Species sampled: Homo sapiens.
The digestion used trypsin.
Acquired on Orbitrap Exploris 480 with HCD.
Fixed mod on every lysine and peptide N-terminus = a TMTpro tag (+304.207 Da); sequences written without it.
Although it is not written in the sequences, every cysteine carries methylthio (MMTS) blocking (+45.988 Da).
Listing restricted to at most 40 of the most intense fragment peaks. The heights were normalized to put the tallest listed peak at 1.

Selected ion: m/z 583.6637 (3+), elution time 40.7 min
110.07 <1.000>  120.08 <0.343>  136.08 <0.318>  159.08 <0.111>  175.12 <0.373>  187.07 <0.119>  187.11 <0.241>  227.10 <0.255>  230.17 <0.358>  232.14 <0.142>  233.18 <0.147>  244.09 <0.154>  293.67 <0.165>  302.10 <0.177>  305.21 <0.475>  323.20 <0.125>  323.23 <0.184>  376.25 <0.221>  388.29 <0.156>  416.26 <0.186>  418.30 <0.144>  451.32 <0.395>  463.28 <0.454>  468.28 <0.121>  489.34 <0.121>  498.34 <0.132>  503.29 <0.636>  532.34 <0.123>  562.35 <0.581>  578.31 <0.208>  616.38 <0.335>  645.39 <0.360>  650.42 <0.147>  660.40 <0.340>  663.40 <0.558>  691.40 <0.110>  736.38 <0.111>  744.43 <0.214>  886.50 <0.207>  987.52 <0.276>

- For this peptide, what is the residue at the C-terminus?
  Arginine (R).

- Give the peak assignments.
    159.08 int. SA
  175.12 y1
  187.07 int. GE
  187.11 int. SV
  232.14 y2
  244.09 int. GGE
  305.21 cleaved tag
  376.25 b1
  416.26 y4
  463.28 b2
  503.29 y5
  562.35 b3
  616.38 y6
  645.39 b4-H2O
  663.40 b4
  744.43 y7
  987.52 y10

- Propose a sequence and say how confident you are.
  ASVTVGGEQISAIGR (99%)

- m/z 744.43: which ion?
  The peak at m/z 744.43 is y7: the last 7 residues (QISAIGR), charge 1+.